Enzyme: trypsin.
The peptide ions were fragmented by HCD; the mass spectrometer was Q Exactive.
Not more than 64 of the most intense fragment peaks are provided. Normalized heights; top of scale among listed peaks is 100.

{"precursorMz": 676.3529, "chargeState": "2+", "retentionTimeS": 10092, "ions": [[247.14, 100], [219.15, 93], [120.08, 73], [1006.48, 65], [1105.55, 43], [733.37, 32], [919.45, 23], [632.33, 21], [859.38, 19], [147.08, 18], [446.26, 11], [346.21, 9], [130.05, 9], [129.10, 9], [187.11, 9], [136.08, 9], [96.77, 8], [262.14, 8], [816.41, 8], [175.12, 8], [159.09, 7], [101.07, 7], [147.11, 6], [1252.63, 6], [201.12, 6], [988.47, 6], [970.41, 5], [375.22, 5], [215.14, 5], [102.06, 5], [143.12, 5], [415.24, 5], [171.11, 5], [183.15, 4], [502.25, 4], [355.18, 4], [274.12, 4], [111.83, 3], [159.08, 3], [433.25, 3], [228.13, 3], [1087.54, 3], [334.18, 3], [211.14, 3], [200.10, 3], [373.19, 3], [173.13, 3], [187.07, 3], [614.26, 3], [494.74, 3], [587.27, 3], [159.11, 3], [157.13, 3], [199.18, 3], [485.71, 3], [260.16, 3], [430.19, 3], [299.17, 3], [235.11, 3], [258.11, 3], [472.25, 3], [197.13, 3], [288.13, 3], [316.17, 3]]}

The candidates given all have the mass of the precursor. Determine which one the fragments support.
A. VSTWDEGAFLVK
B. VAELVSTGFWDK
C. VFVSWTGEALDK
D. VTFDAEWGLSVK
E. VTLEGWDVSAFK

It's C: VFVSWTGEALDK. Matches among the b and y ions: 3 for A, 4 for B, 13 for C, 3 for D and 3 for E.

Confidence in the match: 0.99
Explained peaks:
ion	m/z
Imm-E	102.06
Imm-F	120.08
y1-H2O	129.10
y1	147.11
TG internal	159.08
Imm-W	159.09
VS-CO internal	159.11
GE internal	187.07
VS internal	187.11
a2	219.15
b2	247.14
GEA internal	258.11
y2	262.14
SW internal	274.12
WT internal	288.13
FVS-H2O internal	316.17
FVS internal	334.18
b3	346.21
VSW-H2O internal	355.18
VSW internal	373.19
y3	375.22
b4-H2O	415.24
b4	433.25
y4	446.26
y9-H2O^2	494.74
y6	632.33
y7	733.37
y8	919.45
y9-H2O	988.47
y9	1006.48
y10-H2O	1087.54
y10	1105.55
y11	1252.63